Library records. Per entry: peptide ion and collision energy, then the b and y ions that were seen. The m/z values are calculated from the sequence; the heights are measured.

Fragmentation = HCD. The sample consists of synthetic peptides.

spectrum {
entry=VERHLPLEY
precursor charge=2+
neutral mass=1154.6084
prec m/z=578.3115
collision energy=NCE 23
182.081 5 "y1+"
229.118 1 "b2+"
311.124 6 "y2+"
318.185 2 "b5++"
366.711 6 "b6++"
385.219 2 "b3+"
423.253 19 "b7++"
424.208 1 "y3+"
464.256 4 "y7++"
487.775 100 "b8++"
521.261 40 "y4+"
522.278 12 "b4+"
528.777 1 "y8++"
634.345 4 "y5+"
635.362 57 "b5+"
732.415 1 "b6+"
771.404 1 "y6+"
845.499 14 "b7+"
927.505 2 "y7+"
974.542 6 "b8+"
}

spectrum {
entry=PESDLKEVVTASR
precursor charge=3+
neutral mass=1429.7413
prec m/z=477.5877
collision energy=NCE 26
175.119 11 "y1+"
227.103 34 "b2+"
262.151 6 "y2+"
267.156 6 "y5++"
314.135 7 "b3+"
333.188 19 "y3+"
381.211 4 "y7++"
400.195 26 "b7++"
429.162 53 "b4+"
434.236 100 "y4+"
445.259 14 "y8++"
449.729 35 "b8++"
499.264 14 "b9++"
501.801 47 "y9++"
533.304 84 "y5+"
542.246 26 "b5+"
585.306 7 "b11++"
602.830 64 "y11++"
632.373 53 "y6+"
667.352 52 "y12++"
670.341 11 "b6+"
761.415 59 "y7+"
889.510 4 "y8+"
898.452 9 "b8+"
}

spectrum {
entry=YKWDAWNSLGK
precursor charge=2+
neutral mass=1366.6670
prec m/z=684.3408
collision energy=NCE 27
147.113 3 "y1+"
204.134 12 "y2+"
292.166 47 "b2+"
317.218 3 "y3+"
404.250 6 "y4+"
478.245 16 "b3+"
518.293 10 "y5+"
526.235 1 "b8++"
538.762 2 "y9++"
593.272 7 "b4+"
602.809 27 "y10++"
664.309 4 "b5+"
704.373 12 "y6+"
775.410 18 "y7+"
850.388 4 "b6+"
890.437 31 "y8+"
964.431 1 "b7+"
1051.463 2 "b8+"
1076.516 100 "y9+"
1164.547 4 "b9+"
1221.569 2 "b10+"
}

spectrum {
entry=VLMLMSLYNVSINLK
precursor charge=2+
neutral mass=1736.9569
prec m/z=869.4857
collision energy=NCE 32
147.113 65 "y1+"
213.160 100 "b2+"
260.197 44 "y2+"
344.200 59 "b3+"
374.240 29 "y3+"
457.284 11 "b4+"
487.324 13 "y4+"
574.356 41 "y5+"
673.424 11 "y6+"
675.357 5 "b6+"
787.467 23 "y7+"
788.441 5 "b7+"
950.531 36 "y8+"
951.504 9 "b8+"
1063.615 9 "y9+"
1150.647 37 "y10+"
1281.687 24 "y11+"
1394.771 10 "y12+"
1525.812 5 "y13+"
}

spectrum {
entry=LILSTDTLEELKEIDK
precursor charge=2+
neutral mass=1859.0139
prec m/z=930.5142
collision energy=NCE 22
147.113 16 "y1+"
227.175 25 "b2+"
262.140 12 "y2+"
340.259 9 "b3+"
504.266 11 "y4+"
760.888 23 "y13++"
817.430 100 "y14++"
1003.531 12 "y8+"
1217.662 21 "y10+"
1332.689 10 "y11+"
1433.737 12 "y12+"
1485.805 8 "b13+"
1598.889 10 "b14+"
1633.853 15 "y14+"
}

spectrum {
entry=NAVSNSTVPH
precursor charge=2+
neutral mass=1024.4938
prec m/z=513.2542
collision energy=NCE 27
156.077 7 "y1+"
186.087 57 "b2+"
253.130 100 "y2+"
285.156 55 "b3+"
327.664 1 "y6++"
352.198 6 "y3+"
371.180 1 "y7++"
372.188 4 "b4+"
420.714 7 "y8++"
456.233 2 "y9++"
486.231 1 "b5+"
540.278 9 "y5+"
573.263 1 "b6+"
654.321 12 "y6+"
674.310 1 "b7+"
741.353 58 "y7+"
773.379 1 "b8+"
840.421 26 "y8+"
911.458 1 "y9+"
}

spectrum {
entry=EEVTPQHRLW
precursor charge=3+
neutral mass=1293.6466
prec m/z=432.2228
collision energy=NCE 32
205.097 20 "y1+"
259.092 4 "b2+"
306.174 4 "y4++"
318.181 3 "y2+"
370.204 6 "y5++"
418.730 100 "y6++"
469.254 31 "y7++"
474.282 14 "y3+"
611.341 69 "y4+"
739.400 40 "y5+"
836.453 46 "y6+"
}